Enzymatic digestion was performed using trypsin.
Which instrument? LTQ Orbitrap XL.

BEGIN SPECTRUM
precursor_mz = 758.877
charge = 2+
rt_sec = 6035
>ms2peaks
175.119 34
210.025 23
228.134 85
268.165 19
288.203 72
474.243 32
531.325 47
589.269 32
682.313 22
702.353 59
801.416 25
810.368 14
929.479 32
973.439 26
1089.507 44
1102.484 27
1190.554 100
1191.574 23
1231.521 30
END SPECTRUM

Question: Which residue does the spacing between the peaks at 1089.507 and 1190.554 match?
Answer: Delta = 101.047; match: threonine (T) (residue mass 101.048).

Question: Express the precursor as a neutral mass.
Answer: 1515.739 Da, found by subtracting 1.00728 from the m/z and multiplying the difference by 2.

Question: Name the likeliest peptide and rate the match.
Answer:
1) GGIVTC(cam)QVLDNGQR - firm, 99%

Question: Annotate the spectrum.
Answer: y1 = 175.119, b3 = 228.134, y4 = 474.243, y5 = 589.269, y6 = 702.353, y7 = 801.416, y8 = 929.479, y9 = 1089.507, y10 = 1190.554

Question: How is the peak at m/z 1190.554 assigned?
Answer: m/z 1190.554 corresponds to y10, i.e. the last 10 residues (TCQVLDNGQR), charge 1+.

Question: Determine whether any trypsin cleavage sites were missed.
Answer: No, none.

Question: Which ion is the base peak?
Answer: m/z 1190.554 = y10; the last 10 residues (TCQVLDNGQR), charge 1+.